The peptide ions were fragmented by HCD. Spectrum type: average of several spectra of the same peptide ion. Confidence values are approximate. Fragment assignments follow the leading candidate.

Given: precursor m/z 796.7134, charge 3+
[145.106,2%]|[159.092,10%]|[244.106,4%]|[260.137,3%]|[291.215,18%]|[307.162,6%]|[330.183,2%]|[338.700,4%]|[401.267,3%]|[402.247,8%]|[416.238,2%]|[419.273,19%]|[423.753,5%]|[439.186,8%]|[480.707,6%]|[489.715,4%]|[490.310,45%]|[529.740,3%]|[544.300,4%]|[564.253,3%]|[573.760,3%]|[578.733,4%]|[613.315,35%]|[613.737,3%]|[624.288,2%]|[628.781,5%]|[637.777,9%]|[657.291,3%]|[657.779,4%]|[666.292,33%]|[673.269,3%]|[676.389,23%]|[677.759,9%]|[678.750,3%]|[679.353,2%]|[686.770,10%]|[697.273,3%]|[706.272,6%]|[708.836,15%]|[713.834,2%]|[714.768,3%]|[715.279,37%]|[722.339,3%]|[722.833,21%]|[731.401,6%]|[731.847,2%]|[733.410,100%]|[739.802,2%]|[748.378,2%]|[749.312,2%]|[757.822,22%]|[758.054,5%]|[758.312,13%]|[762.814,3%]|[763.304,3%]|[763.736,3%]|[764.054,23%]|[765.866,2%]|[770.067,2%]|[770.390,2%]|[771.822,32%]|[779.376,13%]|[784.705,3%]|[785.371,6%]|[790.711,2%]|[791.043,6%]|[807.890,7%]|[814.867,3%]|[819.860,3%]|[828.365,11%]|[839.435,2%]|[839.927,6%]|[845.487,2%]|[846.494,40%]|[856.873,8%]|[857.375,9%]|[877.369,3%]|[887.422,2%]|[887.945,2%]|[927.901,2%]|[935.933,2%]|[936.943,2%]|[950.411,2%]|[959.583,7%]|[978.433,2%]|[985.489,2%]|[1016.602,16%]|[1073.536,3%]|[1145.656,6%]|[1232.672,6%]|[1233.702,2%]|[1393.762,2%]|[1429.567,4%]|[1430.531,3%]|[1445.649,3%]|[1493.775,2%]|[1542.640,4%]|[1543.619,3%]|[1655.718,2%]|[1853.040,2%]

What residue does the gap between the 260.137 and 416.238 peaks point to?
Gap of 156.101 observed, consistent with residue mass 156.101 for arginine (R).

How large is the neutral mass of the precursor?
The expression (m/z − 1.00728) × 3 evaluates to 2387.118 Da.

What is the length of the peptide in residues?
Residues: 18.

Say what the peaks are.
whole tag = 145.106, immonium W = 159.092, int GW = 244.106, b1 = 260.137, y1 = 291.215, b4-H3PO4 2+ = 307.162, y4-NH3 2+ = 330.183, y4 2+ = 338.700, y2-H2O = 401.267, y2-NH3 = 402.247, b2 = 416.238, y2 = 419.273, y6 2+ = 423.753, b6-H2O 2+ = 439.186, b7-H2O 2+ = 489.715, y3 = 490.310, b8-H3PO4 2+ = 529.740, b3 = 544.300, b8 2+ = 578.733, b4-H3PO4 = 613.315, b9-NH3 2+ = 613.737, b10-H3PO4 2+ = 637.777, b11-H3PO4 2+ = 666.292, y4 = 676.389, b10-H2O 2+ = 677.759, b10 2+ = 686.770, b11-H2O 2+ = 706.272, b11 2+ = 715.279, b12-H3PO4 2+ = 722.833, y5 = 733.410, b12-H2O 2+ = 762.814, b12-NH3 2+ = 763.304, precursor-H3PO4 3+ = 764.054, b12 2+ = 771.822, b13-H3PO4 2+ = 779.376, precursor-H2O 3+ = 790.711, precursor-NH3 3+ = 791.043, b14-H3PO4 2+ = 807.890, b13-NH3 2+ = 819.860, b13 2+ = 828.365, y14 2+ = 839.435, y6 = 846.494, b14 2+ = 856.873, b14 2+ isotope = 857.375, b6-H2O = 877.369, y7 = 959.583, y8 = 1016.602, y9 = 1145.656, y10 = 1232.672, b11 = 1429.567, y12 = 1493.775, b12 = 1542.640, b12 isotope = 1543.619, b13 = 1655.718

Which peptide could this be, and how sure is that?
[iTRAQ4plex]-DRQS[Phospho]PSTC[Carbamidomethyl]SEGLLGWAQK[iTRAQ4plex] (99%)

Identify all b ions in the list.
b1, b2, b3, b8, b10, b11, b12, b13 and b14.